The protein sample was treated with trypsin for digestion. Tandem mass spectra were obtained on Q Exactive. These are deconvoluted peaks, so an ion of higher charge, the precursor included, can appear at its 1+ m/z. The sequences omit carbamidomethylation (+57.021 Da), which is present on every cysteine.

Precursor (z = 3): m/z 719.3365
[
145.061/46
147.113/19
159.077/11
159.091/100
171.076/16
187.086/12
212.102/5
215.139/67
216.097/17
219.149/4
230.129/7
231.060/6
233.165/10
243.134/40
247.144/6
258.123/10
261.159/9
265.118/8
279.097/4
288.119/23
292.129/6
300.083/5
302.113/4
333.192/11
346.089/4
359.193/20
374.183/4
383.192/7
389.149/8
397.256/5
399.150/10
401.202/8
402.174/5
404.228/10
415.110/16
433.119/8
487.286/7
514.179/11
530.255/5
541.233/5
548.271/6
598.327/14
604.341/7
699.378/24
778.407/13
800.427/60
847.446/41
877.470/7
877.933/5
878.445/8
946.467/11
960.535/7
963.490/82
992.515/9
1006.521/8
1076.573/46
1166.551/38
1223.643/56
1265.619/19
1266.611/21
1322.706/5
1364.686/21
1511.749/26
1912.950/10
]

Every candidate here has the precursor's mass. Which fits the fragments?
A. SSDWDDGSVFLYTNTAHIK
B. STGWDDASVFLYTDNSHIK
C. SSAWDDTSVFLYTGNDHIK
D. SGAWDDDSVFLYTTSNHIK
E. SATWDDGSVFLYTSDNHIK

Which one? D, SGAWDDDSVFLYTTSNHIK. Compare the matched b and y ions: 2 for A, 3 for B, 2 for C, 12 for D and 3 for E.

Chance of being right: 0.99
Peak labels:
145.061: b2
147.113: y1
159.091: Imm-W
216.097: b3
219.149: internal-VF-CO
230.129: internal-AW-CO
231.060: internal-DD
233.165: internal-FL-CO
247.144: internal-VF
258.123: internal-AW
261.159: internal-FL
265.118: internal-YT
302.113: internal-WD
346.089: internal-DDD
374.183: a4
397.256: y3
402.174: b4
433.119: internal-DDDS
598.327: y5
699.378: y6
800.427: y7
946.467: y8-NH3
963.490: y8
1076.573: y9
1223.643: y10
1322.706: y11